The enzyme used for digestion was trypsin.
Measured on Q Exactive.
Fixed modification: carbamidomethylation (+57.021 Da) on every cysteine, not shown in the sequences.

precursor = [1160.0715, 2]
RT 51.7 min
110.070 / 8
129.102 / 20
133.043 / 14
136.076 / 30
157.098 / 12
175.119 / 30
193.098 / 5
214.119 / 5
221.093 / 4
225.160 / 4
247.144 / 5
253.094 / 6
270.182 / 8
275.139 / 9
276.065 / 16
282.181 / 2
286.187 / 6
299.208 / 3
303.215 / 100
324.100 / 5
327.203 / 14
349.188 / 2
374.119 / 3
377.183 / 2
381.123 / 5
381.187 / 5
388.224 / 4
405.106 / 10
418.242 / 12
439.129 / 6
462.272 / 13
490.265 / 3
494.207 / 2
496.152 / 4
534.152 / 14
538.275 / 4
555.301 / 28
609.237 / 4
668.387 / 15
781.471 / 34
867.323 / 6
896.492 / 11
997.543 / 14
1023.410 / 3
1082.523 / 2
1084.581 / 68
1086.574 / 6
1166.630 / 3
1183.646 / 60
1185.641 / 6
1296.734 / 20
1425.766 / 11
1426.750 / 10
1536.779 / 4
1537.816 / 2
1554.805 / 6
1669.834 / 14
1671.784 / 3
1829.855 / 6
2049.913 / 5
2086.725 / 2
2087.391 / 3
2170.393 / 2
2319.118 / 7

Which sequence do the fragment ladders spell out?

A neutral mass of 2318.128 Da follows from the precursor at m/z 1160.0715 with charge 2+.

From a start of water plus a proton (19.018), the y ions read from the C-terminal end:
y1 175.119: +156.101 = R
y2 303.215: +128.096 = K
y3 418.242: +115.027 = D
y4 555.301: +137.059 = H
y5 668.387: +113.086 = L/I
y6 781.471: +113.084 = L/I
y7 896.492: +115.021 = D
y8 997.543: +101.051 = T
y9 1084.581: +87.038 = S
y10 1183.646: +99.065 = V
y11 1296.734: +113.088 = L/I
y12 1425.766: +129.032 = E
y13 1554.805: +129.039 = E
y14 1669.834: +115.029 = D
y15 1829.855: +160.021 = C(+57.02)
Subtracting the last y ion from MH+: 489.28 = residues not identified by this step

b ladder, read from the N-terminal end, beginning with a proton (1.007):
b ion 157.098: +156.091 = a gap that could be R, or G + V
b ion 270.182: +113.084 = L/I
b ion 327.203: +57.021 = G
b ion 490.265: +163.062 = Y
b ion 1023.410: +533.145 = residues not identified by this step

These singly charged ions give only part of the sequence: {156.091}LGYCDEELVSTDLLHDKR. Mass does not tell L from I, so L stands for either.

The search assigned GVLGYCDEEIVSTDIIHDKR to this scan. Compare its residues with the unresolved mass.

GV weighs 156.090, for the gap of 156.091.
Its calculated mass is 2318.121 Da, and the precursor gives 2318.128.

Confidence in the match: 99%
Assigned peaks:
- y2, 303.215
- y9, 1084.581
- y10, 1183.646
- y6, 781.471
- imm. Y, 136.076
- y1, 175.119
- y4, 555.301
- a2, 129.102
- y11, 1296.734
- int CD, 276.065
- y5, 668.387
- y14, 1669.834
- imm. C(cam), 133.043
- y8, 997.543
- b4, 327.203
- int CDEE, 534.152
- a5, 462.272
- y3, 418.242
- b2, 157.098
- y7, 896.492
- y12, 1425.766
- int CDE, 405.106
- imm. H, 110.070
- b3, 270.182
- int HD, 253.094
- y15, 1829.855
- y13, 1554.805
- y2-NH3, 286.187
- int YCD, 439.129
- int GYC, 381.123
- int GY-CO, 193.098
- int HDK, 381.187
- int YC, 324.100
- y4-NH3, 538.275
- int GY, 221.093
- int GYCD, 496.152
- b5, 490.265
- y10-NH3, 1166.630
- a4, 299.208
- int DEE, 374.119
- b9, 1023.410
- int LGYC, 494.207